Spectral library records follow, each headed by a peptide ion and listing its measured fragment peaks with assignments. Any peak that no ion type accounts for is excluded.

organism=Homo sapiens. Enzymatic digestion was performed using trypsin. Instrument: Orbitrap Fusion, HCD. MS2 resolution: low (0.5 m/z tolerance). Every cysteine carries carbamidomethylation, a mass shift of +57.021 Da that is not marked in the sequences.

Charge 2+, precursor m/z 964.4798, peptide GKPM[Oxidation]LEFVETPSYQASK
129.17: 1000 [y1-18]; 136.13: 604 [imm Y]; 147.14: 481 [y1]; 186.16: 622 [b2]; 234.16: 371 [y2];
288.19: 301 [y3-17]; 305.31: 319 [y3]; 433.27: 307 [y4]; 780.44: 684 [y7]; 781.47: 312 [y7 isotope];
819.57: 486 [b7]; 1010.54: 548 [y9]; 1011.47: 443 [y9 isotope]; 1109.45: 724 [y10]; 1110.45: 346 [y10 isotope];
1498.72: 446 [y13]
Probability: 99%

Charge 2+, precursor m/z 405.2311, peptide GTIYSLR
131.13: 178 [a2]; 136.07: 242 [imm Y]; 141.06: 79 [b2-18]; 157.09: 106 [y1-18]; 158.09: 117 [y1-17];
159.08: 90 [b2]; 175.07: 370 [y1]; 254.15: 60 [b3-18]; 271.15: 124 [y2-17]; 288.23: 86 [y2];
358.20: 109 [y3-17]; 359.25: 27 [y3-17 isotope]; 375.28: 406 [y3]; 376.31: 54 [y3 isotope]; 520.29: 69 [y4-18];
521.26: 83 [y4-17]; 538.29: 1000 [y4]; 539.25: 215 [y4 isotope]; 633.39: 29 [y5-18]; 635.32: 30 [b6];
651.44: 274 [y5]; 652.41: 84 [y5 isotope]
Probability: 99%

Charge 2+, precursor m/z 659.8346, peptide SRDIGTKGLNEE
148.13: 160 [y1]; 216.12: 263 [a2]; 226.04: 162 [b2-18]; 227.12: 306 [b2-17]; 244.14: 469 [b2];
342.07: 191 [b3-17]; 359.14: 285 [b3]; 373.19: 133 [y3-18]; 408.37: 410 [b8^2]; 455.19: 130 [b4-17];
472.31: 249 [b4]; 504.23: 133 [y4]; 521.96: 493 [b10^2]; 529.14: 298 [b5]; 530.29: 115 [b5 isotope];
586.46: 1000 [b11^2]; 630.31: 592 [b6]; 631.24: 164 [b6 isotope]; 651.05: 648 [precursor-18^2]; 689.28: 136 [y6];
758.46: 815 [b7]; 759.36: 439 [b7 isotope]; 815.45: 252 [b8]; 816.43: 143 [b8 isotope]; 847.33: 158 [y8];
928.56: 810 [b9]; 929.58: 379 [b9 isotope]; 960.47: 98 [y9]; 1025.49: 123 [b10-17]; 1042.55: 145 [b10]
Probability: 99%